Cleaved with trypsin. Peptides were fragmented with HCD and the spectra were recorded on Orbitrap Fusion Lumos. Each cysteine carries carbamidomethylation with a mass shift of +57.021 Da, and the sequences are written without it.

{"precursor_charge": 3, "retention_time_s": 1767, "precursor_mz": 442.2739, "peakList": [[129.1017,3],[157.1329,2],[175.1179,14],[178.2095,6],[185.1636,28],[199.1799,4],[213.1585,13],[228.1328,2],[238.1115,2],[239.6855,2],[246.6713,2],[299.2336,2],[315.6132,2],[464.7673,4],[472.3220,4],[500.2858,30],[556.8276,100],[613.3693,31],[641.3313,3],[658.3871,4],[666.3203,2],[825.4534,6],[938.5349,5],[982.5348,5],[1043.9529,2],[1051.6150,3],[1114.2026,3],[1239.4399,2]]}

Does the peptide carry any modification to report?
No, nothing to report.

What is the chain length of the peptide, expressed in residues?
Residue count: 12.

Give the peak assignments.
y1 = 175.1179, a2 = 185.1636, b2 = 213.1585, y8++ = 464.7673, y4 = 472.3220, y9++ = 500.2858, y10++ = 556.8276, y11++ = 613.3693, y6 = 658.3871, y9-NH3 = 982.5348

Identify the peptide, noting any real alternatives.
VLIANRGEIALR (confidence 0.99)

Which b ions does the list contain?
b2.

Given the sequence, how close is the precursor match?
Calculated m/z 442.2735 implies an error of +0.9 ppm.

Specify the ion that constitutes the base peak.
The ion observed at m/z 556.8276 is y10++. It represents the last 10 residues (IANRGEIALR), charge 2+.

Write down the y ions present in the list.
y1, y4, y6, y8, y9, y10 and y11.